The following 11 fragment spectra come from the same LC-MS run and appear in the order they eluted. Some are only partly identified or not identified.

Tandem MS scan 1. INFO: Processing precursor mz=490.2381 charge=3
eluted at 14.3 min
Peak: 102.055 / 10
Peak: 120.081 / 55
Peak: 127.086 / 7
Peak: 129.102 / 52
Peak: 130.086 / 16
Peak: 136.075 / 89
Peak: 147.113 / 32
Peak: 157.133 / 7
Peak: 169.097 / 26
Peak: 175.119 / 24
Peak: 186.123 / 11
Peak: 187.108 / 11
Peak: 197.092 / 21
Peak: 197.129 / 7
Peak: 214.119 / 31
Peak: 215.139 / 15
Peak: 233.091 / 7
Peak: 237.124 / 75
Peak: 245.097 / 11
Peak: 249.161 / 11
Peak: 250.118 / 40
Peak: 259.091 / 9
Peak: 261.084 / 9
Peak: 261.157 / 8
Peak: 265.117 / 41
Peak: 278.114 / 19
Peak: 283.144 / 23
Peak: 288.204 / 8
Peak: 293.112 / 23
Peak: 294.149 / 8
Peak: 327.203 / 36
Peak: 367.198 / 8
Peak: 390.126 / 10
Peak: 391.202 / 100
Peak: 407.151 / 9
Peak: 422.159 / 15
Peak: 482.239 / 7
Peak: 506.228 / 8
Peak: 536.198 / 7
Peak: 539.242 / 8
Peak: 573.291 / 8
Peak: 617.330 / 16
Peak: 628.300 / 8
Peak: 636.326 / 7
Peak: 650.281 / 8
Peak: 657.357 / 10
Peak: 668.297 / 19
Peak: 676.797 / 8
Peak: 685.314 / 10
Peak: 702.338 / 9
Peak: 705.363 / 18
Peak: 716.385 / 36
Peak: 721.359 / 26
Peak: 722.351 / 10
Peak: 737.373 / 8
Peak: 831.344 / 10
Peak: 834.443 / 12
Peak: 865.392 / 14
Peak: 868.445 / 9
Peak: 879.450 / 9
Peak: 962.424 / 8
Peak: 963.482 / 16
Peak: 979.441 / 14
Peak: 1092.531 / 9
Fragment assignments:
  147.113 y1
  294.149 y2
  391.202 y3
  721.359 y6
  834.443 y7
  1092.531 y9
  628.300 y10^2+
  685.314 y11^2+
  214.119 b2
  506.228 b4
  963.482 b8
  482.239 b8^2+
  129.102 y1-18
  130.086 y1-17
  327.203 y3-64
  657.357 y6-64
  197.092 b2-17
  186.123 a2
  422.159 int. YEE
  536.198 int. NYEE
  102.055 immonium E
  136.075 immonium Y
Call: VNYEEISKDPM[Oxidation]K 0.99
Calculated monoisotopic mass: 1467.6915 Da; Explained intensity: 44%

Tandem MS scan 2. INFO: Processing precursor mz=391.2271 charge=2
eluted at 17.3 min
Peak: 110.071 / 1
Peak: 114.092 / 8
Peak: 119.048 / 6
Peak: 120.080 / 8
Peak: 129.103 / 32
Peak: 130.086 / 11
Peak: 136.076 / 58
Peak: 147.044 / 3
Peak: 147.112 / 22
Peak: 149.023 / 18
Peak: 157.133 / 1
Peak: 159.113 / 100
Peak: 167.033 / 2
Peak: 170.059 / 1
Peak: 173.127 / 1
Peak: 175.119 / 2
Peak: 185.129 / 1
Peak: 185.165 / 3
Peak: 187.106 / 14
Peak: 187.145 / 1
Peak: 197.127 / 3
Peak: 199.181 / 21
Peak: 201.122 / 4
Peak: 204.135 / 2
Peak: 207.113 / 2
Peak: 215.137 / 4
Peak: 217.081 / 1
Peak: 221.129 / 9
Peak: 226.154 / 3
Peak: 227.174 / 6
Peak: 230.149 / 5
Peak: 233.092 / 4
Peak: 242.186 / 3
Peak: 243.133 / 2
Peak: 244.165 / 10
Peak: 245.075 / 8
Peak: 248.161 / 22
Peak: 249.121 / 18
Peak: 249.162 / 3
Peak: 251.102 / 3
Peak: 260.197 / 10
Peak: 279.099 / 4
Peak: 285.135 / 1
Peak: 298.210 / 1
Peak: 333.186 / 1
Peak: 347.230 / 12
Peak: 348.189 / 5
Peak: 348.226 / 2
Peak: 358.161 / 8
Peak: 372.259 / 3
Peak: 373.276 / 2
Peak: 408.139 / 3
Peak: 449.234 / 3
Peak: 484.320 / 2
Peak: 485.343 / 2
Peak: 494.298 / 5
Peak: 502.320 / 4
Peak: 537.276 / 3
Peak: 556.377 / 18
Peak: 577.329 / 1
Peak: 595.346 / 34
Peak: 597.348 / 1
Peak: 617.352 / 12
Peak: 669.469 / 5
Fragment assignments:
  147.112 y1
  248.161 y2
  347.230 y3
  494.298 y4
  595.346 y5
  187.106 b2
  129.103 y1-18
  130.086 y1-17
  230.149 y2-18
  159.113 a2
  173.127 int. VT-28
  201.122 int. VT
  120.080 immonium F
Call: SVTFVTK 0.80; or none of these 0.20
Another precursor seems to contribute: LLALKPK (2+), giving b2 227.174, y2 244.165, b3 298.210, y3 372.259, y4 485.343, y6 669.469

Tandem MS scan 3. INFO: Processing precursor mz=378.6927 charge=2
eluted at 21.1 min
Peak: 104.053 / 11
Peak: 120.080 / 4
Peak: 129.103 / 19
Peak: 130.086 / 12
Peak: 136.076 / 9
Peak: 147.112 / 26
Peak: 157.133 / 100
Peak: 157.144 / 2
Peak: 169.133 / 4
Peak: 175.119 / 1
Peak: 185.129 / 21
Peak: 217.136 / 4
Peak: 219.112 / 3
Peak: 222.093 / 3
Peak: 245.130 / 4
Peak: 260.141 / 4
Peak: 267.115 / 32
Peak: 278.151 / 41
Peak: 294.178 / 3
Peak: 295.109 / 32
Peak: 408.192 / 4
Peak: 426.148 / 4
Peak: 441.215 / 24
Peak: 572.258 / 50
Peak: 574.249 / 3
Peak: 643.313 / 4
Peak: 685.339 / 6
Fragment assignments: -
Call: not identified

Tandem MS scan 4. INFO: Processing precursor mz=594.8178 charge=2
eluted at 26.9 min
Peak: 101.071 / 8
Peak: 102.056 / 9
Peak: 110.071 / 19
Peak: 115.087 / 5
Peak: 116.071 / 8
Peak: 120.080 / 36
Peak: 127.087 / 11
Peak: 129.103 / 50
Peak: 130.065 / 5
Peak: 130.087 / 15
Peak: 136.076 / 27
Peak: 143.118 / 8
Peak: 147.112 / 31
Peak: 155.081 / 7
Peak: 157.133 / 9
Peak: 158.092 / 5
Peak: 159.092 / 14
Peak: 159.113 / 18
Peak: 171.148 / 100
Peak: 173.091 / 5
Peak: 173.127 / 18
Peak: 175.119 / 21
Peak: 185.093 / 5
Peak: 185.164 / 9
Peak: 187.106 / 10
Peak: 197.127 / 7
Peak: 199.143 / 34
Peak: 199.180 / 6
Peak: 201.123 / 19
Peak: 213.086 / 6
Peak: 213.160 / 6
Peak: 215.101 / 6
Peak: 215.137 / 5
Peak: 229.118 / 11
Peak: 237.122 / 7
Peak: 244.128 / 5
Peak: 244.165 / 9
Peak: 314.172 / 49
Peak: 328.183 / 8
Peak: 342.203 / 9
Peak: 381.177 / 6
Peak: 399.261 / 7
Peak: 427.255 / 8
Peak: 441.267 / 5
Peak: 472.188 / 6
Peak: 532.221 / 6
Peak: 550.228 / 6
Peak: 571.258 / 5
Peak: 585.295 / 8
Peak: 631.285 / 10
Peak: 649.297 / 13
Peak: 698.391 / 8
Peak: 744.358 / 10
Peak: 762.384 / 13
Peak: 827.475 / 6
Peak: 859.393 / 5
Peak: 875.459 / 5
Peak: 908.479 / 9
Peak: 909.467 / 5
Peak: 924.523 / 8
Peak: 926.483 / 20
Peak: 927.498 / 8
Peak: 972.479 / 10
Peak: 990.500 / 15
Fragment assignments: -
Call: unassigned

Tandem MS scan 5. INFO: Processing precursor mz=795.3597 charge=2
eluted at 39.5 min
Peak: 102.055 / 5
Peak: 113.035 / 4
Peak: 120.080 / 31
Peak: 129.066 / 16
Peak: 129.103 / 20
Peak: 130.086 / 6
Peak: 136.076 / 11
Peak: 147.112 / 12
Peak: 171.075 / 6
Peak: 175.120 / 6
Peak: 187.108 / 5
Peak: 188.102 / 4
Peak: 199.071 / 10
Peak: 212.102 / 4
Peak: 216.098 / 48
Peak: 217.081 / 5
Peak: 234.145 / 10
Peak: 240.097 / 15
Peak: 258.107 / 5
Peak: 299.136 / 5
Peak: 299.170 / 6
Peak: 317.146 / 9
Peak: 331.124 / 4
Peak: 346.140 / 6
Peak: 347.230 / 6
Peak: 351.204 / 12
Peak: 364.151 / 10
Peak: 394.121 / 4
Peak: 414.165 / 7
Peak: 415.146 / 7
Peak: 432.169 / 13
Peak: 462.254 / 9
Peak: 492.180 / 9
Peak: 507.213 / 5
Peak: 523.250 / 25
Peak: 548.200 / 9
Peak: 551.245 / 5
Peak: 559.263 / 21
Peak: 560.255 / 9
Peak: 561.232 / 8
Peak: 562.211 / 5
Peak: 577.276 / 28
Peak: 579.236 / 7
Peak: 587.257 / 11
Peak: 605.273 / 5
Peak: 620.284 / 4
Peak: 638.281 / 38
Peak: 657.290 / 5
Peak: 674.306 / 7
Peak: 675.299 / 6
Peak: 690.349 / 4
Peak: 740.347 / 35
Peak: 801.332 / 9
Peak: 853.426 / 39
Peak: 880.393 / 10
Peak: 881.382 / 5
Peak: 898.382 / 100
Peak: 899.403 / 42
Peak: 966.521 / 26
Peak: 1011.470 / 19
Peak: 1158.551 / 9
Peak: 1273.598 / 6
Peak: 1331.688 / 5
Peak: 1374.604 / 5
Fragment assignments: -
Call: no reliable match

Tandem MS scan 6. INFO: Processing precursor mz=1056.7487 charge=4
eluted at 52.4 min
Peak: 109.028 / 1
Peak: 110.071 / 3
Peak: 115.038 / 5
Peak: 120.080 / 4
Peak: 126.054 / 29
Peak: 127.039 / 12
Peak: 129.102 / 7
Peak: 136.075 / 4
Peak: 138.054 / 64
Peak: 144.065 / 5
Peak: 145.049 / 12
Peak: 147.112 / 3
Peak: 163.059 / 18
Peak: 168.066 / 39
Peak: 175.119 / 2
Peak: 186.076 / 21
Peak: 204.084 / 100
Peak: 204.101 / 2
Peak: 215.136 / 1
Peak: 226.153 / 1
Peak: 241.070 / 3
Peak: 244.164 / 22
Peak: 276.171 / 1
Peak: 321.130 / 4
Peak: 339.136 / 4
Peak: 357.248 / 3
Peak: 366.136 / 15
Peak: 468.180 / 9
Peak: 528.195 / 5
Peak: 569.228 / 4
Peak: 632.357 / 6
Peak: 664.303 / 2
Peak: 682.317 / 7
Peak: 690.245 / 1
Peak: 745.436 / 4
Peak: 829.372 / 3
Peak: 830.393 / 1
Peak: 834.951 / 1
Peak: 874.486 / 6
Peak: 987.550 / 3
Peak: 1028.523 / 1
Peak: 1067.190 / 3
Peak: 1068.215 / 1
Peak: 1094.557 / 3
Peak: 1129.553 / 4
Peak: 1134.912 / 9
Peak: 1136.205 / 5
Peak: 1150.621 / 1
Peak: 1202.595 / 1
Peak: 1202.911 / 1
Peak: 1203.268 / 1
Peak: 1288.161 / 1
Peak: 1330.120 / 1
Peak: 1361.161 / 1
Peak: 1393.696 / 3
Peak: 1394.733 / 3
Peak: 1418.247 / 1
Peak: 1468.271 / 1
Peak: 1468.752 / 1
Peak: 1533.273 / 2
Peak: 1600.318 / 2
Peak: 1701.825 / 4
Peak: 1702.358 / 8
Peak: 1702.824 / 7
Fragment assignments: -
Call: unassigned

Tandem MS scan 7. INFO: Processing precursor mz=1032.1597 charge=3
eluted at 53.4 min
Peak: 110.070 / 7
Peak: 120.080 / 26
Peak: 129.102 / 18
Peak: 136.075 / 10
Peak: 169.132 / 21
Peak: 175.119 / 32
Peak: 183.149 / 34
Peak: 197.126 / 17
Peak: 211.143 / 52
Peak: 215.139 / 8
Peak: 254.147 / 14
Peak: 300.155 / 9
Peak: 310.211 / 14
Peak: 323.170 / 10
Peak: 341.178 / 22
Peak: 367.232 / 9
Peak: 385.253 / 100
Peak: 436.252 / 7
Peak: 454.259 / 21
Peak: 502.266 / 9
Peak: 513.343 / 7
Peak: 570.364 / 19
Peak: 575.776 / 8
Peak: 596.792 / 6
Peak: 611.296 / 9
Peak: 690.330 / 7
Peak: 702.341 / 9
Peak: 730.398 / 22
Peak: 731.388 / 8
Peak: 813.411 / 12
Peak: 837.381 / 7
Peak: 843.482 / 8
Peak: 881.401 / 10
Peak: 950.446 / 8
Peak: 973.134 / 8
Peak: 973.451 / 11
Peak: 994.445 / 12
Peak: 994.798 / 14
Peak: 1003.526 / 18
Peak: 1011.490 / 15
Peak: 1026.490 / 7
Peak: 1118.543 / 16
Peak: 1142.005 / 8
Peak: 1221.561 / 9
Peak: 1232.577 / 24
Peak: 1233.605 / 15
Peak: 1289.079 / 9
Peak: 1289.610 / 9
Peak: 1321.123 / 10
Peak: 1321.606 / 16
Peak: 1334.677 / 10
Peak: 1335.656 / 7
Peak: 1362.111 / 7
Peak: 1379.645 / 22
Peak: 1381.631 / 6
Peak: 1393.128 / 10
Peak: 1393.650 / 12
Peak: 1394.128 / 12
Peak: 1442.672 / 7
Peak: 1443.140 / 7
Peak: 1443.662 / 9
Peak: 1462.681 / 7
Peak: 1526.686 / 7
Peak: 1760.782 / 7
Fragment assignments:
  175.119 y1
  385.253 y3
  513.343 y4
  570.364 y5
  730.398 y6
  843.482 y7
  1003.526 y8
  502.266 y8^2+
  1118.543 y9
  1232.577 y10
  1379.645 y11
  690.330 y11^2+
  1526.686 y12
  837.381 y13^2+
  1760.782 y14
  1393.128 y24^2+
  1442.672 y25^2+
  211.143 b2
  310.211 b3
  367.232 b4
  454.259 b5
  813.411 b8
  596.792 b11^2+
  1334.677 b13
  1462.681 y12-64
  436.252 b5-18
  702.341 b14-18^2+
  183.149 a2
  1026.490 parent-17^3+
  169.132 int. PV-28
  197.126 int. PV
  254.147 int. PVG
  341.178 int. PVGS
  110.070 immonium H
  120.080 immonium F
Call: IPVGSPFDHLEAASFM[Oxidation]FNDC[Carbamidomethyl]LC[Carbamidomethyl]GKPLR 0.99
Calculated monoisotopic mass: 3093.4511 Da; Explained intensity: 68%

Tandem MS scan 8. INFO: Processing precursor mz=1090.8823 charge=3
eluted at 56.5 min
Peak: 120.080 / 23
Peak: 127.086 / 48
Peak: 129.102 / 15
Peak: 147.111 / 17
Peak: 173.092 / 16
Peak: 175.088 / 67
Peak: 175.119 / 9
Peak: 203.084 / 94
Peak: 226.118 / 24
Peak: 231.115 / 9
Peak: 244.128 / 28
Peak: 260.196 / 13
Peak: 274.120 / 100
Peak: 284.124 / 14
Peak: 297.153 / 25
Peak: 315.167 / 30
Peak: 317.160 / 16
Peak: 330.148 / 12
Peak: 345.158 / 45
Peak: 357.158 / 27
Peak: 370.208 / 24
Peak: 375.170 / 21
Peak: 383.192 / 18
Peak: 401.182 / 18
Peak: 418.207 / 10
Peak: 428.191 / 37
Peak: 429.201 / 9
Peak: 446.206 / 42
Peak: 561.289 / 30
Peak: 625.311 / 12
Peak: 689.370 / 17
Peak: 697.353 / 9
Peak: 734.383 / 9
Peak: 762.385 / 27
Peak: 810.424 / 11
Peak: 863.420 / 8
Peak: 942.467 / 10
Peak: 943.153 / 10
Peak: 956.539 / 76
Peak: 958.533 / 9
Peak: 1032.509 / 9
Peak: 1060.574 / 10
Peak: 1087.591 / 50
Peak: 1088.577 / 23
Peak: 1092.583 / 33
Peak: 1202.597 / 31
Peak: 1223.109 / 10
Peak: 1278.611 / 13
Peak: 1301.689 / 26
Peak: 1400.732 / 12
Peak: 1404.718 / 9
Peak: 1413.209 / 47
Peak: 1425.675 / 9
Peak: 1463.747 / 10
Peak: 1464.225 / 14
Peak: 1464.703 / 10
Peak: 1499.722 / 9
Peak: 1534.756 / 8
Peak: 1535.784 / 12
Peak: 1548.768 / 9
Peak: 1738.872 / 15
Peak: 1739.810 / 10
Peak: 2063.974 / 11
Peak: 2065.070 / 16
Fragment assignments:
  147.111 y1
  260.196 y2
  561.289 y5
  689.370 y6
  956.539 y9
  1087.591 y10
  1202.597 y11
  1301.689 y12
  1400.732 y13
  1032.509 y19^2+
  1413.209 y26^2+
  1463.747 y27^2+
  1534.756 y29^2+
  203.084 b2
  274.120 b3
  345.158 b4
  446.206 b5
  129.102 y1-18
  244.128 y4-17^2+
  1404.718 y26-17^2+
  428.191 b5-18
  175.088 a2
  317.160 a4
  418.207 a5
  173.092 int. AT
  284.124 int. PAD
  375.170 int. MAAT
  383.192 int. PADV
  120.080 immonium F
Call: AMAATPADVIEHPNAYAFVVDMPGIKGDEIK 0.90
Calculated monoisotopic mass: 3269.6101 Da; Explained intensity: 62%; From protein: 17.6 kDa class II heat shock protein (HSP17.6, P29830); Taxon: Arabidopsis thaliana

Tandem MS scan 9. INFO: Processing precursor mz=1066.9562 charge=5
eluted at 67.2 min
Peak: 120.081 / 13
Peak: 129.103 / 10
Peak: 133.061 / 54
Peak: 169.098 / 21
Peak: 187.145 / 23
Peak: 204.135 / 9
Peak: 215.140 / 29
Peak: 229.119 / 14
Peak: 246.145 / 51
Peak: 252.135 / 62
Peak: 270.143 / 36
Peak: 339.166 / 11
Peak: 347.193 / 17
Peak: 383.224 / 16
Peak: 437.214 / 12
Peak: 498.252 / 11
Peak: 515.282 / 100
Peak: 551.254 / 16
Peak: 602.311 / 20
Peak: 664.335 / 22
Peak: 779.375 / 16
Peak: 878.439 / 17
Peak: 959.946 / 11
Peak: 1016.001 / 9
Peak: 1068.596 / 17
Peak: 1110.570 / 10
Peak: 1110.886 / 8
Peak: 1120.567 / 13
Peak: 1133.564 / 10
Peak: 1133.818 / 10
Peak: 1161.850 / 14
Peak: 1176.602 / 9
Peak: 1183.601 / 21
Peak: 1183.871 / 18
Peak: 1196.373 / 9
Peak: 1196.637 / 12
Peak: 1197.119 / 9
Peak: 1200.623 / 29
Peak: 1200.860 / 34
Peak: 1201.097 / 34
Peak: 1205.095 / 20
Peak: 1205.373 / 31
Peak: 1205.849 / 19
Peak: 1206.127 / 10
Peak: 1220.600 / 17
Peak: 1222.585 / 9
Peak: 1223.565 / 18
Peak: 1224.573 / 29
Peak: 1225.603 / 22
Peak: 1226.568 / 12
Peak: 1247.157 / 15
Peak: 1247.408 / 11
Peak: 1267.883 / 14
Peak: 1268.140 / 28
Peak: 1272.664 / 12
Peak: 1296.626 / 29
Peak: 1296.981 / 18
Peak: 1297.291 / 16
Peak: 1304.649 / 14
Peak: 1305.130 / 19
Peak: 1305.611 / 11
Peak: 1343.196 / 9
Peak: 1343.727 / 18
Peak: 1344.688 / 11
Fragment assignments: -
Call: no peptide assigned

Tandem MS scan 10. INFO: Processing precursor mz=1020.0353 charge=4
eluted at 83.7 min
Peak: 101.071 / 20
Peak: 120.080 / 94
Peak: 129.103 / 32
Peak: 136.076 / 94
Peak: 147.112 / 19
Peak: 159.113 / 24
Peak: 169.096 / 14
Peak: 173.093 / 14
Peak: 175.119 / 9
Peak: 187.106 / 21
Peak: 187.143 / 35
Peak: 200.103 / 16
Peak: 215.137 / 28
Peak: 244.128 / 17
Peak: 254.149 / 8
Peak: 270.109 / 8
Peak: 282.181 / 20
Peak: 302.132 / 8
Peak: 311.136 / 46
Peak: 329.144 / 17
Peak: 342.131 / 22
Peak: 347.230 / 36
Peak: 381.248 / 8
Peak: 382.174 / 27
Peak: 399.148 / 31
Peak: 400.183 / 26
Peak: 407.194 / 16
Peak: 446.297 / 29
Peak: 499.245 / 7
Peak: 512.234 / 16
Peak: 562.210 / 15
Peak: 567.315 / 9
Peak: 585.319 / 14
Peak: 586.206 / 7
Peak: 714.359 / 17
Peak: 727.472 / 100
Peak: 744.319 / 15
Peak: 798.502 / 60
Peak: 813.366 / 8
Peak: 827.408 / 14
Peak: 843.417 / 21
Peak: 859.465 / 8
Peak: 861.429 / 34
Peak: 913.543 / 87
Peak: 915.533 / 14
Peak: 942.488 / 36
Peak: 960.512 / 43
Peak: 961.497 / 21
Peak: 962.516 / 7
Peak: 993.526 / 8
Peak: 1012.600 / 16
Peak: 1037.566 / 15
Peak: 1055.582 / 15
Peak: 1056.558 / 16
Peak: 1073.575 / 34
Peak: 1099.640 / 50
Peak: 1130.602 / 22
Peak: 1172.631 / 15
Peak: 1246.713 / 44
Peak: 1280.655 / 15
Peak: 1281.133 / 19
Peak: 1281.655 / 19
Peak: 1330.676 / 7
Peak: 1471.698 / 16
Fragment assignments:
  147.112 y1
  347.230 y3
  446.297 y4
  727.472 y7
  798.502 y8
  913.543 y9
  1012.600 y10
  1099.640 y11
  1246.713 y12
  993.526 y18^2+
  1172.631 y22^2+
  215.137 b2
  585.319 b6
  714.359 b7
  861.429 b8
  960.512 b9
  1073.575 b10
  1130.602 b11
  129.103 y1-18
  567.315 b6-18
  843.417 b8-18
  942.488 b9-18
  1055.582 b10-18
  187.143 a2
  159.113 int. VS-28
  169.096 int. AP
  173.093 int. TA
  187.106 int. VS
  244.128 int. DK
  270.109 int. GPD
  282.181 int. PAI
  302.132 int. SVD
  342.131 int. PDE
  381.248 int. PAIV
  399.148 int. GPDE
  120.080 immonium F
  136.076 immonium Y
Call: TLLGAEEFVLGPDEYVTAVSGYYDKIFSVDAPAIVSLK 0.90
Calculated monoisotopic mass: 4076.0922 Da; Explained intensity: 74%

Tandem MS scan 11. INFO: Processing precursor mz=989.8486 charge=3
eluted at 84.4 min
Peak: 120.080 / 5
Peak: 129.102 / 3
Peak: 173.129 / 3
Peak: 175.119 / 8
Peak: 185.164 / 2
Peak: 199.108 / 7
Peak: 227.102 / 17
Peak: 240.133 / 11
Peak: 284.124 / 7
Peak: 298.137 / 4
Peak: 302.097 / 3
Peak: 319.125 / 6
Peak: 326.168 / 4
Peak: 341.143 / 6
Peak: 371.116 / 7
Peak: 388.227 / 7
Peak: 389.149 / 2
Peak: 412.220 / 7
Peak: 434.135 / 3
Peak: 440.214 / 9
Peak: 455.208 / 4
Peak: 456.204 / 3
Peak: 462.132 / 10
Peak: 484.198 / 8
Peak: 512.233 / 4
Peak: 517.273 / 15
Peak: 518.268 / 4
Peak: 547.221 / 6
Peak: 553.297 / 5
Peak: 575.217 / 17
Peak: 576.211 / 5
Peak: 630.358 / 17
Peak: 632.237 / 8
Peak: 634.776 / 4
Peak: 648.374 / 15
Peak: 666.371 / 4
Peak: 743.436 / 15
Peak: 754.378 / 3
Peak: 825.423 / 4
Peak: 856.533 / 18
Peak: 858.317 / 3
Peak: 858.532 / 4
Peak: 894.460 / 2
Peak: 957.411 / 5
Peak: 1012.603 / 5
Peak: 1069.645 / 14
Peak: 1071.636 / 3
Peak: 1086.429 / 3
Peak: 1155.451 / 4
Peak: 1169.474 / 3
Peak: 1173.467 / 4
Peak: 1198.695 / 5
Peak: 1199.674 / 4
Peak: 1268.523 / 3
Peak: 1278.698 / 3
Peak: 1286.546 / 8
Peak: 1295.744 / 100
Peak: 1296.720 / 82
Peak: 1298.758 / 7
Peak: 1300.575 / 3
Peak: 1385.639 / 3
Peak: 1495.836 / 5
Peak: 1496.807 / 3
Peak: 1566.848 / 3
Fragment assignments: -
Call: no peptide assigned

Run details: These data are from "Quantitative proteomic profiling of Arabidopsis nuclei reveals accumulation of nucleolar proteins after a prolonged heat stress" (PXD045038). Sample origin: Arabidopsis thaliana. The study asks how heat stress changes the nuclear proteome of Arabidopsis seedlings. Nuclei were isolated from 15-day-old Col-0 seedlings at 22 °C, after 37 °C for 4 h or 24 h, and after 24 h recovery at 22 °C, with three biological replicates each, and analysed by label-free quantification. The sample: strain: Col-0; material: seedling nuclei; time: 15-day-old seedlings; medium: MS medium with 1% sucrose; extract: nuclear protein extract. Digestion: trypsin. MS/MS acquired on Q Exactive Plus.